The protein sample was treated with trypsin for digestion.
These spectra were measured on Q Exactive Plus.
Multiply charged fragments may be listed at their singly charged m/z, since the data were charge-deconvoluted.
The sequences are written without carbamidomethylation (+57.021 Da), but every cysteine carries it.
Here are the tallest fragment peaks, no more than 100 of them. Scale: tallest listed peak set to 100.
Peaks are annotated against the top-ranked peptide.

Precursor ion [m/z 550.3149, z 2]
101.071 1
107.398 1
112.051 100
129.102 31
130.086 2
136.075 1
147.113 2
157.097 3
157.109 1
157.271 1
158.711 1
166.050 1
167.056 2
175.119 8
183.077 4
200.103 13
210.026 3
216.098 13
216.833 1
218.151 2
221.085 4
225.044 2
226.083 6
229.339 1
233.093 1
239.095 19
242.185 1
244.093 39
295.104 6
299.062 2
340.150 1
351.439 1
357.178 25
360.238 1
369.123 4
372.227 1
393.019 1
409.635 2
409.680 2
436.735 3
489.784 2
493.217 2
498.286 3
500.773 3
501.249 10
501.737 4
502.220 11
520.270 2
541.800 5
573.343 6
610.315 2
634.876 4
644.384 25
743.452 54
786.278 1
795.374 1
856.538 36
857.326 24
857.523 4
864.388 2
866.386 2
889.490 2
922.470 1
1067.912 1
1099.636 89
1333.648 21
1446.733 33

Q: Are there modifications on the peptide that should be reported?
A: Negative.

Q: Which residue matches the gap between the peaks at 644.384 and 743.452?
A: The match is valine (V): gap 99.068, residue mass 99.068.

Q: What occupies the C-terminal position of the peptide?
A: R, that is, arginine.

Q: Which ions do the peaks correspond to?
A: 743.452 y7, 244.093 b2, 856.538 y8, 644.384 y6, 357.178 b3, 216.098 a2, 175.119 y1, 573.343 y5, 226.083 b2-H2O, 541.800 precursor-NH3++, 360.238 y3, 340.150 b3-NH3, 157.109 y1-H2O, 372.227 y7++

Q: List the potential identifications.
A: {"NEIVANVGKR": 0.99}